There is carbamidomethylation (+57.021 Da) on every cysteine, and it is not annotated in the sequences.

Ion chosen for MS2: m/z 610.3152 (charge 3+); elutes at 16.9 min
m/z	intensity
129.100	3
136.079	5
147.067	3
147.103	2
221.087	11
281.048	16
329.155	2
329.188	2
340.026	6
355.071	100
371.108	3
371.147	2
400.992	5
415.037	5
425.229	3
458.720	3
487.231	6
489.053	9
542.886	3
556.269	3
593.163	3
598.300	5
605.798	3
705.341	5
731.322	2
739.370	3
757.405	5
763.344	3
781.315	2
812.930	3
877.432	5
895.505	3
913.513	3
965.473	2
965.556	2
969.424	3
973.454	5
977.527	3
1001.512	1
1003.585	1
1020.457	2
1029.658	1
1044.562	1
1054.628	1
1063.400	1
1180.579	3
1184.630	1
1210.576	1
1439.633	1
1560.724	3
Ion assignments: y7 = 705.341, y9^2 +PN = 458.720, y10 +G = 973.454, y10^2 = 487.231, b7 = 757.405
Shortlist:
1) AKEIIDSVGPNSLGDDAK [strong]
Mods: none
Chemical formula: C77H129N21O30
Calculated monoisotopic mass: 1827.9214 Da
Error: +1.3 ppm
Cleavages seen: 4 of 17
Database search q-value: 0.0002
Order not fixed by the main ion series: A1-S7, P10-N11, S12-K18

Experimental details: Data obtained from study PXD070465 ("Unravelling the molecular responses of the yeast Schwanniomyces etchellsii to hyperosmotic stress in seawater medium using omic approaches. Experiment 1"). The protein sample was treated with trypsin for digestion. Instrument: TripleTOF 6600+.